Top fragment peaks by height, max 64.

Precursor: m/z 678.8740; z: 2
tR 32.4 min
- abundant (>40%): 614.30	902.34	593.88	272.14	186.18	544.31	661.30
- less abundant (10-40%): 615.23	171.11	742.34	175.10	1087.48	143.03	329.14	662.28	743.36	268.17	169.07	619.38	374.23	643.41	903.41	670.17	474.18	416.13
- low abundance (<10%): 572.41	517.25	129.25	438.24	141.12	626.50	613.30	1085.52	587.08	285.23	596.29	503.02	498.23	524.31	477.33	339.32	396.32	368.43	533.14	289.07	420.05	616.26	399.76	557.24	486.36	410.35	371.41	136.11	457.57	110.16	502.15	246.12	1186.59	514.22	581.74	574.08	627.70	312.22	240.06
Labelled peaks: y1 175.10, y3 329.14, y4 416.13, y5 517.25, y6 614.30, y7 742.34, y8 902.34, y9 1087.48, y9++ 544.31, y10 1186.59, y10++ 593.88, y11++ 643.41, b2 171.11, b6 743.36, y3-NH3 312.22, y6-H2O 596.29, b4-NH3 438.24, a2 143.03, y8 isotope 903.41
Peptide call: AVVK[Carbamidomethyl]C[Carbamidomethyl]KPTSPGR (90%)
Calculated monoisotopic mass: 1355.7344 Da; Error: -0.7 ppm; Intensity explained: 50%; Bond coverage: 10 of 11; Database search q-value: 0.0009; Precursor neutral mass: 1355.733 Da; Order taken from the database: P10-G11

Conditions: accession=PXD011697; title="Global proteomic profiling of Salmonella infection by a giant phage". Sample from Salmonella phage SPN3US. Sample details: material: cells; medium: M9CA medium with glucose. Enzyme: trypsin. Instrument = Orbitrap Fusion Lumos. Low-resolution MS/MS; allow 0.5 m/z on fragment masses.